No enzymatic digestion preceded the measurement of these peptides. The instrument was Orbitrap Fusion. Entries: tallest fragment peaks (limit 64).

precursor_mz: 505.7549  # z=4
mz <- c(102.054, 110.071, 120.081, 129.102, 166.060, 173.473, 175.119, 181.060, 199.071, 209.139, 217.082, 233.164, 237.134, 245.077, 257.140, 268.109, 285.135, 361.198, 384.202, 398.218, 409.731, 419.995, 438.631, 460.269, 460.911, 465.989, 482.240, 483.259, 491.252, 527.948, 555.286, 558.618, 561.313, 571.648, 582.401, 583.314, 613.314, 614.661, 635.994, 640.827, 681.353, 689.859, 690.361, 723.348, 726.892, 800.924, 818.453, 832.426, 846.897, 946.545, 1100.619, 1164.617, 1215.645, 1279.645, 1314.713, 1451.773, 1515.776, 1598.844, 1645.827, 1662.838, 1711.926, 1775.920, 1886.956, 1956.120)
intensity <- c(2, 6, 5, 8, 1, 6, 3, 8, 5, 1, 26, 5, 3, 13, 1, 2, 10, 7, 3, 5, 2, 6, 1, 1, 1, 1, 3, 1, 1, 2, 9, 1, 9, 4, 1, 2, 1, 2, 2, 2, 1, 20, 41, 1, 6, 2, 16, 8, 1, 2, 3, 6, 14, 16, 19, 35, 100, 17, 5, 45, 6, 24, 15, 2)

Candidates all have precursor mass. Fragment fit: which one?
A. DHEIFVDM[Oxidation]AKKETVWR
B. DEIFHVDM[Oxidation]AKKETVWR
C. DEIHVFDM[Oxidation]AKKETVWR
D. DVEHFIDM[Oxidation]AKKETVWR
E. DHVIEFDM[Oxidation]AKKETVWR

Select B (DEIFHVDM[Oxidation]AKKETVWR). Number of matched b and y ions: 11 for A, 15 for B, 13 for C, 10 for D and 10 for E.

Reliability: 99%
Fragment matches: 1515.776 -> y12, 1662.838 -> y13, 690.361 -> y5, 1451.773 -> y12-CH4SO, 217.082 -> a2, 1775.920 -> y14, 689.859 -> y11^2+, 1314.713 -> y11-CH4SO, 1598.844 -> y13-CH4SO, 818.453 -> y6, 1279.645 -> y10, 1886.956 -> y15-H2O, 1215.645 -> y10-CH4SO, 245.077 -> b2, 285.135 -> FH internal, 561.313 -> y4, 361.198 -> y2, 110.071 -> Imm-H, 1711.926 -> y14-CH4SO, 1164.617 -> y9, 120.081 -> Imm-F, 1645.827 -> y13-NH3, 398.218 -> IFH internal, 1100.619 -> y9-CH4SO, 384.202 -> FHV internal, 237.134 -> HV internal, 175.119 -> y1, 946.545 -> y7, 409.731 -> y6^2+, 102.054 -> Imm-E, 723.348 -> b6-H2O, 460.269 -> y3, 257.140 -> FH-CO internal, 681.353 -> y11-NH3^2+, 209.139 -> HV-CO internal